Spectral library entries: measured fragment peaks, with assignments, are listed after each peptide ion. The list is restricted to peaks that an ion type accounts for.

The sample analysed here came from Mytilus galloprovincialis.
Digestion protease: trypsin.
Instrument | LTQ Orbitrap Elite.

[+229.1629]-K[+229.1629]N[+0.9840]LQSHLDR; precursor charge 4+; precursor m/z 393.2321
702.454: 1.00 "b2"
110.071: 0.62 "imm H"
403.229: 0.45 "y3"
175.119: 0.38 "y1"
540.288: 0.24 "y4"
915.600: 0.23 "a4"
230.170: 0.20 "cleaved tag"
943.594: 0.19 "b4"
815.536: 0.17 "b3"
290.145: 0.15 "y2"
627.319: 0.14 "y5"
1002.629: 0.12 "a5"
273.119: 0.10 "y2-NH3"
225.098: 0.09 "internal SH"
587.426: 0.07 "b1"
223.155: 0.07 "internal HL-CO"
101.071: 0.06 "imm Q"
559.432: 0.05 "a1"
158.092: 0.05 "y1-NH3"
201.123: 0.05 "internal N[+0.9840]L-CO"
787.542: 0.05 "a3"
755.377: 0.05 "y6"
197.103: 0.04 "internal SH-CO"
738.349: 0.04 "y6-NH3"
1030.623: 0.04 "b5"
386.203: 0.04 "y3-NH3"
251.150: 0.04 "internal HL"
523.260: 0.03 "y4-NH3"
1012.617: 0.03 "b5-H2O"
609.307: 0.03 "y5-H2O"
229.118: 0.02 "internal N[+0.9840]L"
207.087: 0.02 "internal SH-H2O"
112.087: 0.02 "imm R-NH3"
338.181: 0.02 "internal SHL"
ID confidence: firm, 99%

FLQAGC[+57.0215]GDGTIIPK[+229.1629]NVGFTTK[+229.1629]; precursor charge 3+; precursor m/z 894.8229
1449.870: 1.00 "y9"
120.080: 0.47 "imm F"
233.163: 0.40 "a2"
230.169: 0.33 "cleaved tag"
782.454: 0.25 "y5"
101.070: 0.21 "imm Q"
261.158: 0.14 "b2"
995.565: 0.13 "y7"
569.357: 0.13 "internal PK[+229.1629]N"
578.366: 0.13 "y3"
376.273: 0.12 "y1"
389.215: 0.11 "b3"
477.320: 0.10 "y2"
133.042: 0.09 "imm C(cam)"
881.523: 0.08 "y6"
668.425: 0.08 "internal PK[+229.1629]NV"
257.123: 0.07 "internal QAG"
872.512: 0.07 "internal PK[+229.1629]NVGF"
333.084: 0.06 "internal C[+57.0215]GD"
390.104: 0.05 "internal GC[+57.0215]GD"
331.123: 0.04 "internal GDGT"
781.981: 0.04 "y10++"
289.095: 0.04 "internal AGC[+57.0215]"
ID confidence: firm, 99%

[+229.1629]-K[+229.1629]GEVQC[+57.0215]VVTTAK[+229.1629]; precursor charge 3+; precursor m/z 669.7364
649.409: 1.00 "y4"
230.171: 0.81 "cleaved tag"
1000.626: 0.72 "b5"
773.494: 0.71 "b3"
748.478: 0.68 "y5"
376.276: 0.56 "y1"
548.361: 0.55 "y3"
447.313: 0.42 "y2"
844.563: 0.40 "a4"
972.622: 0.38 "a5"
872.561: 0.28 "b4"
1259.717: 0.20 "b7"
847.541: 0.17 "y6"
745.501: 0.14 "a3"
587.427: 0.11 "b1"
133.043: 0.08 "imm C(cam)"
1007.569: 0.07 "y7"
436.784: 0.07 "b4++"
1118.598: 0.06 "y8-NH3"
572.314: 0.05 "b6-NH3++"
101.071: 0.05 "imm Q"
ID confidence: firm, 99%

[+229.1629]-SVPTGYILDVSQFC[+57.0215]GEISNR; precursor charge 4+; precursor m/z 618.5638
834.449: 1.00 "b6"
136.075: 0.89 "imm Y"
416.269: 0.62 "b2"
671.391: 0.61 "b5"
230.170: 0.54 "cleaved tag"
120.079: 0.33 "imm F"
675.337: 0.31 "y6"
1197.518: 0.29 "y10"
806.455: 0.28 "a6"
982.433: 0.27 "y8"
614.369: 0.25 "b4"
187.107: 0.21 "internal VS"
317.202: 0.20 "b1"
175.119: 0.18 "y1"
376.191: 0.18 "y3"
ID confidence: firm, 99%